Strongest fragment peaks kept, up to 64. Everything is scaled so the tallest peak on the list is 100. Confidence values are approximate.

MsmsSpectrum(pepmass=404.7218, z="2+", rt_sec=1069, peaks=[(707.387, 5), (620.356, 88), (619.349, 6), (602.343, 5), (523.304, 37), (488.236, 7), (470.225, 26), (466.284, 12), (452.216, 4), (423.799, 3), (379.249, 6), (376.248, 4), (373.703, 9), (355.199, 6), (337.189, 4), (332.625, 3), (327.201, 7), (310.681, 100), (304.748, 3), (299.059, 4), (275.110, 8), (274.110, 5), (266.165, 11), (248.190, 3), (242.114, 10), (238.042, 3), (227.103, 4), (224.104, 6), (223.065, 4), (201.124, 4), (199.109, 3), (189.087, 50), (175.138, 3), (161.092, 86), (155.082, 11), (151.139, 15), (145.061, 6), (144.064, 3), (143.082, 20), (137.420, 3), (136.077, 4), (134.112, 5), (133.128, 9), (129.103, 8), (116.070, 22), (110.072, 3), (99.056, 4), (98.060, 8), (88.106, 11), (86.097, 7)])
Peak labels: y_1 at 151.139 | y_2 at 266.165 | y_3 at 379.249 | y_4 at 466.284 | y_5 at 523.304 | y_6 at 620.356 | y_6 2+ at 310.681 | y_7 at 707.387 | b_2 at 189.087 | y_1-H2O at 133.128 | y_1-NH3 at 134.112 | y_6-H2O at 602.343 | a_2 at 161.092 | internal GS at 145.061 | internal PG at 155.082 | internal SL at 201.124 | internal SPG-H2O at 224.104 | internal SPG at 242.114 | internal PGSL at 355.199 | internal PGSLD at 470.225 | immonium L/I at 86.097
Possible sequences:
1. TSPGSLDK[Label:2H(4)] [confident, 99%]
Mods: a SILAC label on K8 | Monoisotopic mass: 807.4276 Da | Cleavages seen: 7 of 7 | Protein match: Ribosome-recycling factor, mitochondrial (MRRF, Q96E11) | Organism: Homo sapiens | Observed mass: 807.429 Da | Stretches of unproven order: none

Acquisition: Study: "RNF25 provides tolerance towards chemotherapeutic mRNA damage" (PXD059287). The analysed material came from Homo sapiens. Recorded for this sample: strain: HAP1; material: cells; dose: 5 µM; time: 4 hours; extract: diGly (ubiquitin remnant) peptide enrichment. Digestion enzyme: trypsin. Recorded with HCD fragmentation (instrument: Q Exactive Plus).